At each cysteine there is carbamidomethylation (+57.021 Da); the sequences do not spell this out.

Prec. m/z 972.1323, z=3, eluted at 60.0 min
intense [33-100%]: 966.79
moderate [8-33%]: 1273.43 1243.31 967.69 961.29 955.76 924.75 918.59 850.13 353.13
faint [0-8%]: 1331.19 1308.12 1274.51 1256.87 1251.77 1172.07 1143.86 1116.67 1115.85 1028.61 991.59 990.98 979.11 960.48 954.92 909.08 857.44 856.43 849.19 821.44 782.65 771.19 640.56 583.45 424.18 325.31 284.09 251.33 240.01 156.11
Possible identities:
  QQLADELHYTGDKNDSASMNIWLHK [fairly confident]
Chemical formula: C126H192N36O42S; Error: +1.2 ppm; Matched intensity: 16%; Backbone bonds with an ion: 5 of 24; Measured neutral mass: 2913.375 Da
Peaks accounted for: b2-NH3 at 240.01; y2 at 284.09; b3-NH3 at 353.13; b4-NH3 at 424.18; y4 at 583.45; b8-NH3 at 918.59; y8 at 1028.61; y19++ at 1115.85; y22++ at 1273.43

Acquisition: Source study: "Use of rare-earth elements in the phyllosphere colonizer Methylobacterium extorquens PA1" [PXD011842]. The sample analysed here came from Methylorubrum extorquens PA1. Conditions of this sample: strain: PA1; material: bacterial cells; setting: in planta (Arabidopsis thaliana phyllosphere). The enzyme used for digestion was trypsin. Acquisition: HCD on Orbitrap Fusion. Fragments were measured at unit resolution, so match them within 0.5 m/z.